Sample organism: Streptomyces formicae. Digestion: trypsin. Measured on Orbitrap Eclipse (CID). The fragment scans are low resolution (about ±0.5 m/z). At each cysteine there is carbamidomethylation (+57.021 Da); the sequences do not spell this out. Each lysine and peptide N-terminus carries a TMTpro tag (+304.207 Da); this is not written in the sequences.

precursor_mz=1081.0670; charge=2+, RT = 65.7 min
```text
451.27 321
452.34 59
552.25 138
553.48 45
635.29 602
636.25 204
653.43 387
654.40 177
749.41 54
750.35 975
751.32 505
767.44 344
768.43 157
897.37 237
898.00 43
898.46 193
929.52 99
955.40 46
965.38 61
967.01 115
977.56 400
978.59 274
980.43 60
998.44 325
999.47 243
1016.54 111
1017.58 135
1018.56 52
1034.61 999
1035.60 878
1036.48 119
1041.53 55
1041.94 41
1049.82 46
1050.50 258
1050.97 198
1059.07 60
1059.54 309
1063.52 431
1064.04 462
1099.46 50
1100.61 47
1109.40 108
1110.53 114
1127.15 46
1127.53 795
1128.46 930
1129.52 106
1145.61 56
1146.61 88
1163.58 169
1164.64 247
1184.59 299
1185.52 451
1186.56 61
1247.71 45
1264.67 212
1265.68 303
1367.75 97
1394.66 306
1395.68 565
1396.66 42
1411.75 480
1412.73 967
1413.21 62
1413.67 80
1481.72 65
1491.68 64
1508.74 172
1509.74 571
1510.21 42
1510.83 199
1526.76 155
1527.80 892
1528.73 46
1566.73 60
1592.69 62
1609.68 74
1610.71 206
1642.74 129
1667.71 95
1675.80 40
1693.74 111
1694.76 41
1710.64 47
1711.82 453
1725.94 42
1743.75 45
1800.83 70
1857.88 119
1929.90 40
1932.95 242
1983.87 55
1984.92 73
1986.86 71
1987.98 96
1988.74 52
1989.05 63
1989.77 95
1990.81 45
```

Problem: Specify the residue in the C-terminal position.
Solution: Lysine, symbol K.

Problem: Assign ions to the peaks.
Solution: 451.27 y1; 552.25 y2; 653.43 y3; 767.44 y4; 977.56 y6; 1034.61 y7; 1163.58 y8; 1264.67 y9; 1411.75 y10; 1526.76 y11; 635.29 b4; 750.35 b5; 897.37 b6; 998.44 b7; 1127.53 b8; 1184.59 b9; 1394.66 b11; 1508.74 b12; 1609.68 b13; 749.41 y4-H2O; 1016.54 y7-H2O; 1017.58 y7-NH3; 1145.61 y8-H2O; 1146.61 y8-NH3; 1247.71 y9-NH3; 1509.74 y11-NH3; 1725.94 y13-NH3; 980.43 b7-H2O; 1109.40 b8-H2O; 1491.68 b12-NH3; 1592.69 b13-NH3; 1693.74 b14-NH3; 1099.46 a8; 452.34 y1+i; 636.25 b4+i; 654.40 y3+i; 751.32 b5+i; 768.43 y4+i; 978.59 y6+i; 999.47 b7+i; 1018.56 y7-NH3+i; 1694.76 b14-NH3+i

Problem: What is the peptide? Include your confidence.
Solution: GGTDDFTEGPLNTTK
Reliability: firm, 99%
Alternatives: none close

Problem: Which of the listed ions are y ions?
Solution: y1, y2, y3, y4, y6, y7, y8, y9, y10 and y11.